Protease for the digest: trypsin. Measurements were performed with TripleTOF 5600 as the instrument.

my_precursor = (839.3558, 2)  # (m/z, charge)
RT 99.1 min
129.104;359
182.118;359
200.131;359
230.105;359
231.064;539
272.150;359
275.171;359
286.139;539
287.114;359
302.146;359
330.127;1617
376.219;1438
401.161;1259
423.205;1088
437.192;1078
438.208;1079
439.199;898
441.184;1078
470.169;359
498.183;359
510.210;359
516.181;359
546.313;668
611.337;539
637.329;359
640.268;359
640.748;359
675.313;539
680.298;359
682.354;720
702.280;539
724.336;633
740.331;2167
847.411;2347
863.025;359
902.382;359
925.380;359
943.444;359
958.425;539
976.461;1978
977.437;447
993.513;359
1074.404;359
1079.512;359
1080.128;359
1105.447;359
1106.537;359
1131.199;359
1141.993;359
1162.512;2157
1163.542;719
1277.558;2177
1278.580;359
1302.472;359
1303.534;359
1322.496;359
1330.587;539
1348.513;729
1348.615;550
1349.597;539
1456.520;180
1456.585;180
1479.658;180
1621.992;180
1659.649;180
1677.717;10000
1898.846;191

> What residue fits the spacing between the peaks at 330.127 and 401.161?
Observed difference: 71.034. Matching residue: alanine (A). Residue mass: 71.037.

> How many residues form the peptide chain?
A total of 17 residues.

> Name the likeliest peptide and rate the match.
DDVADGEEGEDGLTAGK [near certain, 99%]

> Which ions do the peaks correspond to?
275.171 = y3, 376.219 = y4, 847.411 = y9, 976.461 = y10, 1162.512 = y12, 1277.558 = y13, 724.336 = y15²⁺, 231.064 = b2, 330.127 = b3, 401.161 = b4, 1302.472 = b13, 1330.587 = y14-H2O, 498.183 = b5-H2O, 1456.585 = b15-H2O, 286.139 = int(DVA)

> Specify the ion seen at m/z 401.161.
Peak at m/z 401.161, assigned b4: the first 4 residues (DDVA), charge 1+.

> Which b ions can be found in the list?
b2, b3, b4 and b13.

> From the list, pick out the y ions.
y3, y4, y9, y10, y12, y13 and y15.

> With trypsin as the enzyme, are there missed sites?
No.